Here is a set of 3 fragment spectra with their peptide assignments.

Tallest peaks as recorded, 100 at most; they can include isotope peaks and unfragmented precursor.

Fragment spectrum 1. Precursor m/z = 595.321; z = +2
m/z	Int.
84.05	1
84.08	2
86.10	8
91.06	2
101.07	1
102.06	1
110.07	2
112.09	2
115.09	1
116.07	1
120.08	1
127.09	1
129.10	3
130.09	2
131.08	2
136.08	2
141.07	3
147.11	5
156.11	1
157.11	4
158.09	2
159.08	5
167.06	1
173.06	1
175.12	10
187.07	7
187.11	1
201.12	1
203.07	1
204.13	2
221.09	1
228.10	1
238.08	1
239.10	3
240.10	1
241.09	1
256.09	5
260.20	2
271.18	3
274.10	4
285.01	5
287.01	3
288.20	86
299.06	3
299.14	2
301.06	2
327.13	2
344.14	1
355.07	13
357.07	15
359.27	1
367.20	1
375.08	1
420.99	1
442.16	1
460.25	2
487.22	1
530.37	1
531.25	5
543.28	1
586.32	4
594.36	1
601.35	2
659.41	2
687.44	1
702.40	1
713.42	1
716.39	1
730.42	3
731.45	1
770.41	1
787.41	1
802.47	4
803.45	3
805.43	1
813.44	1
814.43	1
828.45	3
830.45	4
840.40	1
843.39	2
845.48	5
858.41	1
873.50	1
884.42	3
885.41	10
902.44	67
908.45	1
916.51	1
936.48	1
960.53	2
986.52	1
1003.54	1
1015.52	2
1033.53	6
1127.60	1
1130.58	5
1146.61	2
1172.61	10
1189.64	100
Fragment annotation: 175.12 y1 +R | 288.20 y2 +I | 460.25 y4 +GD | 936.48 y8 | 1033.53 y9 +P | 601.35 b5 | 787.41 b7 +EG | 902.44 b8 +D | 1015.52 b9 +I | 157.11 y1-H2O | 158.09 y1-NH3 | 271.18 y2-NH3 | 884.42 b8-H2O | 885.41 b8-NH3 | 586.32 precursor-H2O²⁺ | 1189.64 precursor | 159.08 internal-EG-CO | 173.06 internal-GD | 187.07 internal-EG | 84.05 Imm-E-H2O | 86.10 Imm-L/I | 102.06 Imm-E | 112.09 Imm-R-NH3 | 120.08 Imm-F
First choice: RPTFVEGDIR [near certain]

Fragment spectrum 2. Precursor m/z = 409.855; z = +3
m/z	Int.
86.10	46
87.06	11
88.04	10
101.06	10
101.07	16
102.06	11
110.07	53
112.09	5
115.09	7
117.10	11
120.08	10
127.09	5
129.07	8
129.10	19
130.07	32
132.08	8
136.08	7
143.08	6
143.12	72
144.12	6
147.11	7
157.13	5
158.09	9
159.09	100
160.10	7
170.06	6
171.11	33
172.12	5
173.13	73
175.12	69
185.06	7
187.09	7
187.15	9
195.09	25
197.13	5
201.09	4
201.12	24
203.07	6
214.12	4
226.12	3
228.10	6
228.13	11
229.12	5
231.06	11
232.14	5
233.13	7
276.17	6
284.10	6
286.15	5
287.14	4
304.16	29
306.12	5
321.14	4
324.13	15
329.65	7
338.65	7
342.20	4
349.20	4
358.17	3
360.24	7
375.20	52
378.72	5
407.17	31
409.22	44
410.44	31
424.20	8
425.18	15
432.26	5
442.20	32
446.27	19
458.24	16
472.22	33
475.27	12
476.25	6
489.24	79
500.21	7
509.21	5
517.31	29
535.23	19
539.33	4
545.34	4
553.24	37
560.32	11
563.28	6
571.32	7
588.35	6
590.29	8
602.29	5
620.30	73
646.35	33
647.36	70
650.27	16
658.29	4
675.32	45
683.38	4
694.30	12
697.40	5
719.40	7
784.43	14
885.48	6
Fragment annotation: 175.12 y1 +R | 304.16 y2 +E | 375.20 y3 +A | 489.24 y4 +N | 675.32 y5 +W | 195.09 b2 +HG | 324.13 b3 +E | 425.18 b4 +T | 553.24 b5 +Q | 158.09 y1-NH3 | 286.15 y2-H2O | 287.14 y2-NH3 | 358.17 y3-NH3 | 472.22 y4-NH3 | 658.29 y5-NH3 | 329.65 y5-NH3²⁺ | 306.12 b3-H2O | 407.17 b4-H2O | 535.23 b5-H2O | 87.06 Imm-N | 101.07 Imm-Q | 102.06 Imm-E | 110.07 Imm-H | 112.09 Imm-R-NH3 | 159.09 Imm-W | 160.10 Imm-W M+1
First choice: HGETQWNAER [near certain]

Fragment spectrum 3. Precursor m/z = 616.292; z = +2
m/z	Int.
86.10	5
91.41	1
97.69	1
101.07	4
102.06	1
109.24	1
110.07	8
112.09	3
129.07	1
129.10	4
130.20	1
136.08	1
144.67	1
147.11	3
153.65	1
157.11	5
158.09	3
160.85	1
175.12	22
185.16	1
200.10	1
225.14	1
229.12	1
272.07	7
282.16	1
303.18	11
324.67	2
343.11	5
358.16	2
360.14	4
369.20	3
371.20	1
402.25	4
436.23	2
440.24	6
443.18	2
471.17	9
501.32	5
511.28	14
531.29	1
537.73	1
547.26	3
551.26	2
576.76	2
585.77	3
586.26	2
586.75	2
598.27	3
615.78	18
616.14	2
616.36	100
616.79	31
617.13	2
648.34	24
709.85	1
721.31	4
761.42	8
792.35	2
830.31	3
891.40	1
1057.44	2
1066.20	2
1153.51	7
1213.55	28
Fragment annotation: 175.12 y1 +R | 369.20 y3 +GH | 440.24 y4 +A | 511.28 y5 +A | 648.34 y6 +H | 324.67 y6²⁺ | 761.42 y7 +L | 272.07 b2 +(-17.03)-QC(+57.02) | 343.11 b3 +A | 471.17 b4 +Q | 721.31 b6 +LH | 792.35 b7 +A | 157.11 y1-H2O | 158.09 y1-NH3 | 443.18 a4 | 129.07 internal-AG | 200.10 internal-AQ | 360.14 internal-C(+57.02)AQ | 86.10 Imm-L/I | 101.07 Imm-Q | 110.07 Imm-H | 112.09 Imm-R-NH3
First choice: (-17.03)-QC(+57.02)AQLHAAGHR [near certain]

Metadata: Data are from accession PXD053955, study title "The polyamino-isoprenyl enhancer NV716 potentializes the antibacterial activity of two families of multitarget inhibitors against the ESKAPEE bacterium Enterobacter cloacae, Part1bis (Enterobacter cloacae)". The sample analysed here came from Enterobacter cloacae. The proteins were cleaved with trypsin. MS instrument: Q Exactive Plus. The peak lists were processed by MaxQuant, which moves fragments of known charge to their 1+ m/z.